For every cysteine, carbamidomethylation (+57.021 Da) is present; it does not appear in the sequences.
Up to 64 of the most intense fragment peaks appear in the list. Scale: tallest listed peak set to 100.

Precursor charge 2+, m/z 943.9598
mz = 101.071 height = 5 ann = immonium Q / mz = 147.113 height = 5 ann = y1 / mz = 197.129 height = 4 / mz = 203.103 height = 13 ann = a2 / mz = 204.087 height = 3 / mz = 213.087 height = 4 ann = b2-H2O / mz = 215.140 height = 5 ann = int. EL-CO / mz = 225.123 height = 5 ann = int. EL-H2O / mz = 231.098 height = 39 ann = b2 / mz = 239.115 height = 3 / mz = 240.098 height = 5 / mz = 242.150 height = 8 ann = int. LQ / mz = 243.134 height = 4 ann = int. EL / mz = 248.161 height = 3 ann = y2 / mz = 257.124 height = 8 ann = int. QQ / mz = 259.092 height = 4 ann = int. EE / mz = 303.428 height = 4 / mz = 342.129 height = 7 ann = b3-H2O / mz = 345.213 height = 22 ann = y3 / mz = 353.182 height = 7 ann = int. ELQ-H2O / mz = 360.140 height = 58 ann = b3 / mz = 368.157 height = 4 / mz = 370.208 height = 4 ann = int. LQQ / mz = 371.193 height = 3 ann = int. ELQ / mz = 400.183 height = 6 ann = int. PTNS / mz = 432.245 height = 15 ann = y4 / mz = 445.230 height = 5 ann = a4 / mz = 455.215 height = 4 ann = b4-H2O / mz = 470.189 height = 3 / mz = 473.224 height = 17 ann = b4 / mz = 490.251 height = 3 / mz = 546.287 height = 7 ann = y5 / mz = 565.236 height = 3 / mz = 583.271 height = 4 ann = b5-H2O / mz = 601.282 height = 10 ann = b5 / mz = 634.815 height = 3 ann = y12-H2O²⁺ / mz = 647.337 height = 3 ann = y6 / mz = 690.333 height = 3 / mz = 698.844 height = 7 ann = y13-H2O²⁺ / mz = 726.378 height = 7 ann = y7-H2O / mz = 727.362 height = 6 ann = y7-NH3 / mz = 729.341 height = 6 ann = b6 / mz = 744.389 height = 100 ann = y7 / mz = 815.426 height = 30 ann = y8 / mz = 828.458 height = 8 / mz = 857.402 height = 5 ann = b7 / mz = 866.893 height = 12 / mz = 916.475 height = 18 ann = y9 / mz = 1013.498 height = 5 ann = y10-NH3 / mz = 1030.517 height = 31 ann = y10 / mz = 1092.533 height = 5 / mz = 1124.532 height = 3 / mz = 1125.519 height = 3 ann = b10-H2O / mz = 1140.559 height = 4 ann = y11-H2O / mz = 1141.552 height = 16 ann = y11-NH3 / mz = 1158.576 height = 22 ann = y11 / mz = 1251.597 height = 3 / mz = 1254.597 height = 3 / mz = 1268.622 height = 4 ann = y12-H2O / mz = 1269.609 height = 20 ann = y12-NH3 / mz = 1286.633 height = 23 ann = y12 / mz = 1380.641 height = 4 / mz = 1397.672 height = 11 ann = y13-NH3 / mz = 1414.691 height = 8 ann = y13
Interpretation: TEELQQQNTAPTNSPTK
Reliability: 99%
Runners-up: none found
PTMs: none
Matched intensity: 89%
Neutral mass: 1885.905 Da
Residues whose order the peaks leave open: T1-E2

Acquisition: Protease: trypsin. The spectra were recorded on Q Exactive HF-X.